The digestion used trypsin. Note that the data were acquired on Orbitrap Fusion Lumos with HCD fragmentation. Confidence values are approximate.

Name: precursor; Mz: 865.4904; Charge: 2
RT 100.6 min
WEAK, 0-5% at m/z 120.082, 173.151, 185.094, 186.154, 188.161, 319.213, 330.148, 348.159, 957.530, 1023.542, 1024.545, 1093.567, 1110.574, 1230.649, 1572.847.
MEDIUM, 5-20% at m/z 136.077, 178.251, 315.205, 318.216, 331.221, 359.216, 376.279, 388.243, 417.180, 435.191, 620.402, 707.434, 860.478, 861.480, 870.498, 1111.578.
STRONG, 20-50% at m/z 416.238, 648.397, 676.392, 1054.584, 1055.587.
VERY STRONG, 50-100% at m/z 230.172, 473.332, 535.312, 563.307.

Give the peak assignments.
120.082 -> immonium F; 136.077 -> immonium Y; 185.094 -> int. PS; 230.172 -> cleaved tag; 330.148 -> int. PSY-H2O; 331.221 -> a1; 348.159 -> int. PSY; 359.216 -> b1; 376.279 -> y1; 388.243 -> a2; 416.238 -> b2; 435.191 -> int. PSYS; 473.332 -> y2; 535.312 -> a3; 563.307 -> b3; 620.402 -> y3; 648.397 -> a4; 676.392 -> b4; 707.434 -> y4; 860.478 -> b6; 861.480 -> b6 13C; 870.498 -> y5; 957.530 -> y6; 1023.542 -> b7; 1054.584 -> y7; 1110.574 -> b8

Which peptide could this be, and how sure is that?
[+229.1629]-EGFIPSYSFPK[+229.1629] (prob. 0.99)

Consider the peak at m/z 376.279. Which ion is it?
The peak at m/z 376.279 comes from y1, that is, the last residue (K), charge 1+.

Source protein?
DEAD/DEAH box helicase domain protein (Dhaf_0631, B8FV51), residues 1281 to 1291.

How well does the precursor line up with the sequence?
Compared with the calculated m/z (865.4819), the error amounts to +9.8 ppm.

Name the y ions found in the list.
y1, y2, y3, y4, y5, y6 and y7.